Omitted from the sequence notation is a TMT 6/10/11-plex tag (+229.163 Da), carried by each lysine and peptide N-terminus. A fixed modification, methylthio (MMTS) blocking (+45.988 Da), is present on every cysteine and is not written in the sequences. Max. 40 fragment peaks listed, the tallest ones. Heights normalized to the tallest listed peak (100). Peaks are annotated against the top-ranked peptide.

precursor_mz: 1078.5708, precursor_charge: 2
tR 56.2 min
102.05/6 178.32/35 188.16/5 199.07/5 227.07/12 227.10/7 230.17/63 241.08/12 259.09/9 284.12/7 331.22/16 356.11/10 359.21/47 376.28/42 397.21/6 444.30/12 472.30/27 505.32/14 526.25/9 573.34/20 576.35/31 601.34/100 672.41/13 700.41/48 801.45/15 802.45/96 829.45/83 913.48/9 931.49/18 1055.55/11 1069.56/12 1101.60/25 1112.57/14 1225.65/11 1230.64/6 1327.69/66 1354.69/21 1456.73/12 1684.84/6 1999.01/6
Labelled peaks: 376.28 (y1), 505.32 (y2), 576.35 (y3), 802.45 (y5), 931.49 (y6), 1101.60 (y8), 1230.64 (y9), 1327.69 (y10), 1456.73 (y11), 1684.84 (y13), 359.21 (b1), 472.30 (b2), 601.34 (b3), 700.41 (b4), 829.45 (b5), 1055.55 (b7), 1112.57 (b8), 1225.65 (b9), 1354.69 (b10), 913.48 (y6-H2O), 331.22 (a1), 444.30 (a2), 573.34 (a3), 672.41 (a4), 801.45 (a5), 1069.56 (precursor-H2O²⁺), 227.10 (int(EP)), 284.12 (int(PEG)), 397.21 (int(PEGL)), 526.25 (int(PEGLE)), 102.05 (immonium E), 230.17 (intact tag)
Matches:
1. Q[Deamidated]LEVEPEGLEPEAEK - 99%
Molecular formula: C89[13C]8H156N18[15N]2O34 | Theoretical neutral mass: 2155.1302 Da | Mass error: -1.5 ppm | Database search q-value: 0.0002 | From protein: Lon protease homolog, mitochondrial (Lonp1, Q8CGK3) | Species: Mus musculus | Residues whose order the peaks leave open: P11-E12

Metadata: The sample material stems from Mus musculus. Sample conditions: strain: C57BL/6J; material: quadriceps muscle; extract: TiO2 phosphopeptide enrichment (acetyl-lysine flow-through); sex: female; mixed groups: young, aged, aged + Corylin, pooled reference. Proteolysis was carried out with trypsin. Measured on Orbitrap Fusion Lumos.